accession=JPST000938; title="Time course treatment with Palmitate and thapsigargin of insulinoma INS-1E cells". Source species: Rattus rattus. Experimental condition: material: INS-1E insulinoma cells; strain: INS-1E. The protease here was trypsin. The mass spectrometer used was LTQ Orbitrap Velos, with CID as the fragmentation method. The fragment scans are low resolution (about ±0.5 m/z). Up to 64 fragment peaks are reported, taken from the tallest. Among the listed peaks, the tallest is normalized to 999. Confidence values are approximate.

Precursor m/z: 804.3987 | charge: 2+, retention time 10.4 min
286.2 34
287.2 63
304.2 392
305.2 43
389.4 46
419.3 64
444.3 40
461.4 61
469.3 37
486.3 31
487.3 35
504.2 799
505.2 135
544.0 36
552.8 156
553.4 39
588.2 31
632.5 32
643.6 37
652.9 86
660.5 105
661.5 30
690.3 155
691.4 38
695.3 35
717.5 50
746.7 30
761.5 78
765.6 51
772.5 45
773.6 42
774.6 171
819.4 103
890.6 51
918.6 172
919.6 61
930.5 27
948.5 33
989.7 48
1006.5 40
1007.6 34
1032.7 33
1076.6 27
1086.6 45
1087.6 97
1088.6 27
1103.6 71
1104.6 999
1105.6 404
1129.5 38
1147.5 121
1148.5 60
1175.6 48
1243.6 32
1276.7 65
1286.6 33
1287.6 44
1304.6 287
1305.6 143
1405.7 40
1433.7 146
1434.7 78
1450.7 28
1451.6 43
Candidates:
#1 [iTRAQ8plex]-RAQEEADAEER (prob. 99%)
Backbone bonds with an ion: 9 of 10
From protein: Neurosecretory protein VGF (Vgf, P20156)
Position in protein: 587-597
Neutral mass: 1606.783 Da
Ions assigned: 1104.6 (b7), 504.2 (y4), 1105.6 (b7 isotope), 304.2 (y2), 1304.6 (b9), 918.6 (b5), 552.8 (b7++), 690.3 (y6), 1433.7 (b10), 1305.6 (b9 isotope), 505.2 (y4 isotope), 1147.5 (y10), 660.5 (b3), 819.4 (y7), 1087.6 (b7-NH3), 652.9 (b9++), 1434.7 (b10 isotope), 761.5 (a4), 1276.7 (a9), 287.2 (y2-NH3), 461.4 (b1), 919.6 (b5 isotope), 1148.5 (y10 isotope), 890.6 (a5), 989.7 (b6), 1175.6 (b8), 772.5 (b4-NH3), 1086.6 (b7-H2O), 1287.6 (b9-NH3), 691.4 (y6 isotope), 1129.5 (y10-H2O), 643.6 (b3-NH3), 487.3 (y4-NH3), 286.2 (y2-H2O), 1286.6 (b9-H2O), 948.5 (y8), 632.5 (a3), 486.3 (y4-H2O), 661.5 (b3 isotope), 930.5 (y8-H2O), 1088.6 (b7-NH3 isotope)